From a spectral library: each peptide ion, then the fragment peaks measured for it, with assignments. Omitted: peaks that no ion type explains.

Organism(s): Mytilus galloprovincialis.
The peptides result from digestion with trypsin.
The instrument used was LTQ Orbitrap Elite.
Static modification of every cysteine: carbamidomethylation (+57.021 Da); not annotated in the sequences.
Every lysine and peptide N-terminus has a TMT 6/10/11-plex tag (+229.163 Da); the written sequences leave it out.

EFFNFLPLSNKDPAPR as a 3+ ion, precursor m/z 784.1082
(112.09,2) immonium R-NH3; (120.08,26) immonium F; (158.09,2) y1-NH3; (169.10,2) int. PA; (175.12,7) y1
(230.17,29) intact tag; (234.12,2) int. FN-CO; (255.15,22) y2-NH3; (262.12,4) int. FN; (267.15,2) int. FF-CO
(272.17,9) y2; (295.15,2) int. FF; (326.18,3) y3-NH3; (331.22,8) a1; (343.21,2) y3
(359.21,16) b1; (409.19,3) int. FFN; (423.24,3) y4-NH3; (440.26,100) y4; (478.29,4) a2
(506.28,16) b2; (587.34,2) int. NKD; (625.36,5) a3; (653.35,14) b3; (674.37,2) int. SNKD
(739.40,8) a4; (767.40,41) b4; (769.48,2) int. PLSNK; (884.51,18) int. PLSNKD; (886.47,14) a5
(914.47,19) b5; (999.55,2) a6; (1027.55,7) b6; (1113.62,3) y8; (1226.71,2) y9
(1323.77,21) y10
Certainty: confident, 99%

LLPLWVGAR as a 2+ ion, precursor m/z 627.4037
(112.09,3) immonium R-NH3; (159.09,59) immonium W; (175.12,35) y1; (230.17,100) intact tag; (286.15,17) y3-NH3
(303.18,10) y3; (315.26,44) a1; (324.23,9) int. LPL; (343.26,74) b1; (385.22,9) y4-NH3
(397.23,33) int. PLW; (402.25,7) y4; (428.35,7) a2; (456.34,61) b2; (496.29,10) int. PLWV
(510.31,5) int. LPLW; (553.39,7) b3; (571.30,7) y5-NH3; (588.33,12) y5; (638.48,17) a4
(666.48,50) b4; (701.41,8) y6; (781.44,8) y7-NH3; (798.47,63) y7; (824.56,8) a5
(852.56,9) b5; (911.55,25) y8; (1253.80,17) p
Certainty: confident, 99%

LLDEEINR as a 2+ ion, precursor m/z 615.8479
(158.09,19) y1-NH3; (175.12,74) y1; (230.17,100) intact tag; (272.14,28) y2-NH3; (289.16,10) y2
(315.26,33) a1; (343.25,27) b1; (358.16,8) int. LDE; (374.12,14) int. DEE; (402.24,21) y3
(456.34,15) b2; (487.20,9) int. LDEE; (531.29,19) y4; (571.36,60) b3; (660.33,57) y5
(672.41,20) a4; (700.41,58) b4; (775.35,16) y6; (801.45,21) a5; (829.45,50) b5
(888.44,34) y7
Certainty: confident, 99%

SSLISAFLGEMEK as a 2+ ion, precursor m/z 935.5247
(230.17,100) intact tag; (317.20,12) b1; (376.24,14) a2; (376.27,34) y1; (404.23,66) b2
(489.32,51) a3; (517.32,56) b3; (630.40,54) b4; (717.43,35) b5; (770.46,26) b6-H2O
(788.47,29) b6; (822.42,14) y5
Certainty: confident, 99%